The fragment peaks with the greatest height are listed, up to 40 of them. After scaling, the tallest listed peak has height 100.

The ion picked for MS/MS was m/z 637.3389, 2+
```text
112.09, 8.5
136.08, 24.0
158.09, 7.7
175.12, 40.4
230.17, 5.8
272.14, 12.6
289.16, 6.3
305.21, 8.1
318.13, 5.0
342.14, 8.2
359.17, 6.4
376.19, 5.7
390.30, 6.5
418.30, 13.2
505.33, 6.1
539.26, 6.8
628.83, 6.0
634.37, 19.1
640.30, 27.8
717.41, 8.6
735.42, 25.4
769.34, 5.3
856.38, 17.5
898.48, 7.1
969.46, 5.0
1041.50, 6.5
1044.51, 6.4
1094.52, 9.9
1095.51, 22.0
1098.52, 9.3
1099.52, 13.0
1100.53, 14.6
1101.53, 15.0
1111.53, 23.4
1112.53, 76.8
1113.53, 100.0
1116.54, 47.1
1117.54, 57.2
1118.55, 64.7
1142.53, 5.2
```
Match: (tmtpro)-LSETYSNR
Estimated probability: 99%
PTMs: a TMTpro tag on the N-terminus
Elemental formula: C48[13C]7H89N13[15N]2O19
Calculated monoisotopic mass: 1272.6635 Da
Precursor error: -0.2 ppm
Backbone bonds with an ion: 7 of 7
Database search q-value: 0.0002
Organism: Homo sapiens
Residues whose order the peaks leave open: none
Labelled peaks: imm. R-NH3 at 112.09, imm. Y at 136.08, y1-NH3 at 158.09, y1 at 175.12, y2-NH3 at 272.14, y2 at 289.16, cleaved tag at 305.21, internal SET at 318.13, y3-NH3 at 359.17, y3 at 376.19, a1 at 390.30, b1 at 418.30, b2 at 505.33, y4 at 539.26, prec-NH3(2+) at 628.83, b3 at 634.37, y5 at 640.30, b4-H2O at 717.41, b4 at 735.42, y6 at 769.34, y7 at 856.38, b5 at 898.48

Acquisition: The sample was obtained from Homo sapiens. Recorded for this sample: material: cells. Peptides were generated by digestion with trypsin. Peptides were fragmented with HCD.